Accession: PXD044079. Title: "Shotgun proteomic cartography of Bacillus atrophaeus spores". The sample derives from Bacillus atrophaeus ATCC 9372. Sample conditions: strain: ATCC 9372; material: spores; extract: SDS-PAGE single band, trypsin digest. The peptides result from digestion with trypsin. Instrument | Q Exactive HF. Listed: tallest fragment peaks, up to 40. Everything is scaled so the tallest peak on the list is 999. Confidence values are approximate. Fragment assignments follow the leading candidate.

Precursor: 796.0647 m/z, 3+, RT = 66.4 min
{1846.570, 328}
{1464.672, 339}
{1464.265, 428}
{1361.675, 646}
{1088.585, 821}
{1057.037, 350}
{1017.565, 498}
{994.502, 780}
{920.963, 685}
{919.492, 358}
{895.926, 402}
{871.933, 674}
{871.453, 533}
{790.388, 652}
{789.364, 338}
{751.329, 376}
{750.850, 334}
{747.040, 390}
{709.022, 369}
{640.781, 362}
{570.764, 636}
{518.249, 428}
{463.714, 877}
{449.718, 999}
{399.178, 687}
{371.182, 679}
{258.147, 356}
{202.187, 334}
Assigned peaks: 1017.57 (y8); 1088.59 (y9 +A); 1361.68 (y12 +DGT); 871.45 (y16^2); 920.96 (y17^2 +V); 994.50 (y18^2 +F); 709.02 (y19^3 +H); 747.04 (y21^3 +GG); 399.18 (b4); 789.36 (b8); 463.71 (b9^2 +H); 570.76 (b11^2 +VD); 258.15 (y2-H2O); 640.78 (b13-H2O^2); 371.18 (a4); 790.39 (p-NH3^3)
Sequence: FGGHFVSGHVDGTAEITRIEEK [highly likely, 90%]
Modified residues: none; Formula: C105H160N30O34; Calculated monoisotopic mass: 2385.1713 Da; Share of listed intensity explained: 64%; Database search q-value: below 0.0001; Organism: Bacillus atrophaeus